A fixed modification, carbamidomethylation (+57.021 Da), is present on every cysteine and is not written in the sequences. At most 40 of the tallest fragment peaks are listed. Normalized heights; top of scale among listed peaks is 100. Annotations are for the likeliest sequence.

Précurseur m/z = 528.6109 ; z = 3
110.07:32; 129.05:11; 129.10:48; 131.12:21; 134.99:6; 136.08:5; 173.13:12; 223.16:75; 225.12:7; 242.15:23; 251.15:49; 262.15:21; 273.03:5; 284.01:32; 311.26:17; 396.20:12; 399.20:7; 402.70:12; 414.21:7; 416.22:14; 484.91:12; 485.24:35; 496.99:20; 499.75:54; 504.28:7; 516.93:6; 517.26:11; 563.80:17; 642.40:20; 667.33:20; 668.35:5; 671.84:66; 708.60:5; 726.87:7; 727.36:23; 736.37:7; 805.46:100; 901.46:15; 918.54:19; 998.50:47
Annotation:
  110.07 imm. H
  136.08 imm. Y
  225.12 b2-NH3
  242.15 b2
  262.15 y2
  402.70 y6²⁺
  414.21 int HYL
  499.75 y8²⁺
  504.28 y4
  563.80 y9²⁺
  667.33 y5
  671.84 y11²⁺
  726.87 y12-H2O²⁺
  727.36 y12-NH3²⁺
  901.46 y7
  998.50 y8
Possible peptides:
#1 IQSEKPPHYLESR (0.99)
Modified residues: none; Chemical formula: C70H110N20O22; Monoisotopic mass: 1582.8104 Da; Share of listed intensity explained: 40%; Bond coverage: 8 of 12; From protein: Insulin-degrading enzyme (IDE, P14735); Organism: Homo sapiens; Precursor neutral mass: 1582.811 Da

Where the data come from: The biological source of the sample is Homo sapiens. Note that fragmentation was by HCD.